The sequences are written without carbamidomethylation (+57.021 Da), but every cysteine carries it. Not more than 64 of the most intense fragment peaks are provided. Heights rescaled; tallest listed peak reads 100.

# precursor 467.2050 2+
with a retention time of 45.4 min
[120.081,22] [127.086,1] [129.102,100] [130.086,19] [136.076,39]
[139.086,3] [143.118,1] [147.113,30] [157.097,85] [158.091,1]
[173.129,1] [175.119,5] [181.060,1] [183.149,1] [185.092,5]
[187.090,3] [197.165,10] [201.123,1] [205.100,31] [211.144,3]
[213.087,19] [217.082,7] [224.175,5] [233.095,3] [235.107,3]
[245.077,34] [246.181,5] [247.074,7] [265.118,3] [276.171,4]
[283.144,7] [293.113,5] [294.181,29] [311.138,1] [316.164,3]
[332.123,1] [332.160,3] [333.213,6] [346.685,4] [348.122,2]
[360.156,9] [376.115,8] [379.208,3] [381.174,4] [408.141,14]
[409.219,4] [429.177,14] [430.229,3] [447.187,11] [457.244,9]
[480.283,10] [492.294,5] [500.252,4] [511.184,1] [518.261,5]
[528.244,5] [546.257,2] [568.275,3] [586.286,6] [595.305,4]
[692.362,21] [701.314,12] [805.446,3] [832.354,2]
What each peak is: 147.113 [y1], 294.181 [y2], 457.244 [y3], 586.286 [y4], 701.314 [y5], 832.354 [y6], 233.095 [b2], 348.122 [b3], 129.102 [y1-H2O], 130.086 [y1-NH3], 276.171 [y2-H2O], 568.275 [y4-H2O], 205.100 [a2], 376.115 [int(MDE)], 408.141 [int(DEY)], 120.081 [imm(F)], 136.076 [imm(Y)]
Best candidate: TMDEYFK
Posterior probability: 99%
Elemental formula: C42H60N8O14S | Calculated mass: 932.3950 Da | Error: +0.5 ppm | Bond coverage: 6 of 6 | Species: Treponema denticola | Observed mass: 932.395 Da | Stretches of unproven order: none
Likely also present: KLPDFSVK, charge 2, m/z 467.27; its peaks: 246.181 [y2], 333.213 [y3], 480.283 [y4], 595.305 [y5], 692.362 [y6], 805.446 [y7]

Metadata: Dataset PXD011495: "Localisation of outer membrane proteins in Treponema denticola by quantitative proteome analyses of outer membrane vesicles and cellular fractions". Organism(s): Treponema denticola ATCC 35405. Experimental condition: strain: ATCC 35405. Proteolysis was carried out with trypsin. Source instrument: Q Exactive.